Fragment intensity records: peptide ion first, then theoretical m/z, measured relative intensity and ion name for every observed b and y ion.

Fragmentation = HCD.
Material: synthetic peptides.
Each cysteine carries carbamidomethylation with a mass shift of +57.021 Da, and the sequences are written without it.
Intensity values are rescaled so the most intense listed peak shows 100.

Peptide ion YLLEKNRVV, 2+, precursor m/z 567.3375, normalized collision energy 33
118.086; 1 "y1" | 217.155; 1 "y2" | 277.155; 60 "b2" |
308.200; 6 "y5^2+" | 372.722; 8 "y6^2+" | 390.239; 7 "b3" |
429.264; 47 "y7^2+" | 459.264; 13 "b7^2+" | 485.806; 34 "y8^2+" |
487.299; 26 "y4" | 508.798; 5 "b8^2+" | 519.281; 2 "b4" |
615.394; 51 "y5" | 647.376; 1 "b5" | 744.436; 72 "y6" |
761.419; 1 "b6" | 857.520; 100 "y7" | 917.520; 1 "b7" |
970.604; 8 "y8"

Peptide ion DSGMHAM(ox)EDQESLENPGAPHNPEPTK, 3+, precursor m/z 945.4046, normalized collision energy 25
147.113; 10 "y1" | 260.088; 5 "b3" | 345.213; 32 "y3" |
460.235; 25 "y8^2+" | 528.187; 12 "b5" | 559.698; 9 "b10^2+" |
571.309; 31 "y5" | 572.791; 100 "y11^2+" | 624.219; 20 "b11^2+" |
629.812; 35 "y12^2+" | 667.735; 23 "b12^2+" | 685.352; 19 "y6" |
694.334; 10 "y13^2+" | 724.277; 9 "b13^2+" | 746.260; 7 "b7" |
750.876; 5 "y14^2+" | 788.798; 16 "b14^2+" | 845.820; 9 "b15^2+" |
919.463; 75 "y8" | 958.375; 12 "b18^2+" | 990.329; 10 "b9" |
1047.522; 21 "y10" | 1075.431; 10 "b20^2+" | 1118.388; 7 "b10" |
1132.453; 16 "b21^2+" | 1144.575; 70 "y11" | 1247.430; 9 "b11" |
1258.617; 23 "y12" | 1334.462; 9 "b12" | 1387.660; 12 "y13" |
1576.589; 14 "b14" | 1690.632; 12 "b15"

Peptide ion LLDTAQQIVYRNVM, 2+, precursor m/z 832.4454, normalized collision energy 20
227.175; 13 "b2" | 342.202; 19 "b3" | 443.250; 13 "b4" |
514.287; 24 "b5" | 519.271; 43 "y4" | 642.346; 10 "b6" |
651.364; 14 "b11^2+" | 682.334; 50 "y5" | 708.386; 61 "b12^2+" |
757.920; 100 "b13^2+" | 770.404; 22 "b7" | 781.403; 56 "y6" |
883.488; 33 "b8" | 894.487; 33 "y7" | 982.557; 23 "b9" |
1022.545; 28 "y8" | 1145.620; 13 "b10" | 1150.604; 31 "y9" |
1301.721; 12 "b11" | 1437.715; 11 "y12"

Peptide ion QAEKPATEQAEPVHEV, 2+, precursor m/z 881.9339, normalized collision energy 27
200.103; 28 "b2" | 247.129; 2 "y2" | 329.146; 47 "b3" |
384.188; 81 "y3" | 457.241; 14 "b4" | 483.256; 6 "y4" |
554.293; 3 "b5" | 580.309; 75 "y5" | 592.283; 4 "b11^2+" |
625.330; 3 "b6" | 653.817; 7 "y12^2+" | 709.352; 13 "y6" |
717.865; 16 "y13^2+" | 726.378; 3 "b7" | 758.873; 25 "b14^2+" |
780.389; 8 "y7" | 782.386; 9 "y14^2+" | 817.905; 4 "y15^2+" |
823.394; 34 "b15^2+" | 855.421; 7 "b8" | 908.447; 6 "y8" |
983.479; 3 "b9" | 1037.490; 12 "y9" | 1054.516; 5 "b10" |
1138.537; 8 "y10" | 1183.559; 24 "b11" | 1209.575; 8 "y11" |
1306.627; 100 "y12" | 1379.680; 12 "b13" | 1434.722; 6 "y13"

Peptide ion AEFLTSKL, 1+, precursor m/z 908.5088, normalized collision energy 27
260.197; 26 "y2" | 347.229; 69 "y3" | 348.155; 100 "b3" |
448.277; 81 "y4" | 461.239; 48 "b4" | 561.361; 29 "y5" |
562.287; 89 "b5" | 649.319; 40 "b6" | 708.429; 57 "y6" |
777.414; 55 "b7"

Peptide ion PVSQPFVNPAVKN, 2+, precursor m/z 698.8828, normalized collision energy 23
133.061; 1 "y1" | 197.128; 42 "b2" | 261.156; 37 "y2" |
284.160; 17 "b3" | 360.224; 7 "y3" | 412.219; 54 "b4" |
431.261; 1 "y4" | 493.277; 13 "y9^2+" | 509.272; 3 "b5" |
528.314; 23 "y5" | 557.306; 2 "y10^2+" | 600.822; 4 "y11^2+" |
632.856; 1 "b12^2+" | 642.357; 19 "y6" | 650.356; 1 "y12^2+" |
656.340; 3 "b6" | 741.425; 4 "y7" | 755.409; 11 "b7" |
869.452; 14 "b8" | 888.494; 6 "y8" | 966.504; 1 "b9" |
985.547; 100 "y9" | 1037.542; 9 "b10" | 1113.605; 6 "y10" |
1136.610; 24 "b11" | 1200.637; 45 "y11" | 1264.705; 1 "b12" |
1299.706; 3 "y12"

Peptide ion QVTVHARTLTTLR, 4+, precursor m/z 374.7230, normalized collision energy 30
175.119; 27 "y1" | 228.134; 1 "b2" | 288.203; 15 "y2" |
356.881; 49 "y9^3+" | 389.251; 21 "y3" | 389.903; 5 "y10^3+" |
423.586; 7 "y11^3+" | 430.769; 5 "y7^2+" | 466.288; 60 "y8^2+" |
490.298; 13 "y4" | 534.817; 100 "y9^2+" | 565.309; 1 "b5" |
584.352; 17 "y10^2+" | 603.382; 3 "y5" | 634.875; 15 "y11^2+" |
684.410; 1 "y12^2+" | 704.430; 6 "y6"

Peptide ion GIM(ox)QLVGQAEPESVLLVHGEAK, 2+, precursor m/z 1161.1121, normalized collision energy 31
171.113; 19 "b2" | 318.148; 31 "b3" | 404.214; 19 "y4" |
446.207; 27 "b4" | 541.273; 74 "y5" | 559.291; 43 "b5" |
640.341; 32 "y6" | 658.359; 19 "b6" | 753.425; 25 "y7" |
866.509; 27 "y8" | 1043.519; 14 "b10" | 1132.601; 16 "y21^2+" |
1278.705; 100 "y12" | 1407.748; 20 "y13" | 1478.785; 39 "y14" |
1606.844; 15 "y15" | 1663.865; 73 "y16" | 1762.933; 32 "y17"

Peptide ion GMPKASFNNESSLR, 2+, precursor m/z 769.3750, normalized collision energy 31
175.119; 3 "y1" | 189.069; 2 "b2" | 286.122; 1 "b3" |
288.203; 1 "y2" | 375.235; 1 "y3" | 414.217; 1 "b4" |
462.267; 4 "y4" | 483.736; 1 "y8^2+" | 485.254; 6 "b5" |
572.286; 1 "b6" | 591.310; 1 "y5" | 626.818; 10 "y11^2+" |
675.344; 100 "y12^2+" | 705.353; 3 "y6" | 719.354; 1 "b7" |
740.864; 2 "y13^2+" | 819.396; 8 "y7" | 833.397; 1 "b8" |
947.440; 1 "b9" | 966.464; 9 "y8" | 1053.496; 26 "y9" |
1076.483; 1 "b10" | 1124.533; 36 "y10" | 1163.515; 1 "b11" |
1252.628; 5 "y11" | 1349.681; 6 "y12" | 1363.631; 1 "b13"

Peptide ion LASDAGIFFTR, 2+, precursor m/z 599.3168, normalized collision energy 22
175.119; 6 "y1" | 185.128; 97 "b2" | 272.160; 17 "b3" |
276.167; 12 "y2" | 387.187; 20 "b4" | 406.227; 2 "y7^2+" |
423.235; 23 "y3" | 458.225; 25 "b5" | 463.740; 1 "y8^2+" |
507.256; 23 "y9^2+" | 515.246; 13 "b6" | 542.775; 8 "y10^2+" |
570.303; 82 "y4" | 628.330; 19 "b7" | 683.388; 16 "y5" |
740.409; 77 "y6" | 775.398; 5 "b8" | 811.446; 31 "y7" |
922.467; 2 "b9" | 926.473; 20 "y8" | 1013.505; 100 "y9" |
1023.515; 1 "b10" | 1084.542; 17 "y10"

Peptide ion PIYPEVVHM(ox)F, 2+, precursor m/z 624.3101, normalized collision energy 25
166.086; 9 "y1" | 211.144; 76 "b2" | 313.122; 6 "y2" |
374.207; 48 "b3" | 437.710; 10 "y7^2+" | 450.181; 16 "y3" |
468.253; 5 "b8^2+" | 471.260; 1 "b4" | 519.242; 31 "y8^2+" |
541.771; 11 "b9^2+" | 549.249; 6 "y4" | 600.303; 1 "b5" |
648.317; 4 "y5" | 699.371; 4 "b6" | 777.360; 4 "y6" |
798.440; 5 "b7" | 874.413; 100 "y7" | 935.499; 7 "b8" |
1037.476; 75 "y8" | 1082.534; 3 "b9" | 1150.560; 7 "y9"

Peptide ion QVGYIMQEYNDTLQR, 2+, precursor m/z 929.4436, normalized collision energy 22
175.119; 7 "y1" | 228.134; 28 "b2" | 303.178; 8 "y2" |
448.219; 23 "b4" | 517.309; 8 "y4" | 561.303; 13 "b5" |
632.336; 9 "y5" | 692.344; 24 "b6" | 746.379; 12 "y6" |
909.442; 46 "y7" | 1038.485; 47 "y8" | 1166.544; 64 "y9" |
1297.584; 100 "y10" | 1410.668; 38 "y11" | 1630.753; 36 "y13"

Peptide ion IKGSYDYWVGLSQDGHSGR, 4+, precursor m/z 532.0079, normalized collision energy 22
175.119; 1 "y1" | 232.140; 1 "y2" | 242.186; 1 "b2" |
319.172; 1 "y3" | 371.520; 7 "y11^3+" | 378.673; 1 "y7^2+" |
414.200; 1 "b7^2+" | 422.189; 12 "y8^2+" | 433.546; 2 "y12^3+" |
456.231; 1 "y4" | 478.731; 8 "y9^2+" | 507.240; 100 "b8^2+" |
507.242; 100 "y10^2+" | 513.253; 3 "y5" | 556.774; 42 "b9^2+" |
556.776; 42 "y11^2+" | 585.285; 2 "b10^2+" | 628.280; 2 "y6" |
649.815; 6 "y12^2+" | 664.330; 3 "b6" | 685.343; 1 "b12^2+" |
731.347; 1 "y13^2+" | 756.338; 1 "y7" | 827.393; 11 "b7" |
843.370; 2 "y8" | 1013.473; 13 "b8" | 1013.476; 13 "y10"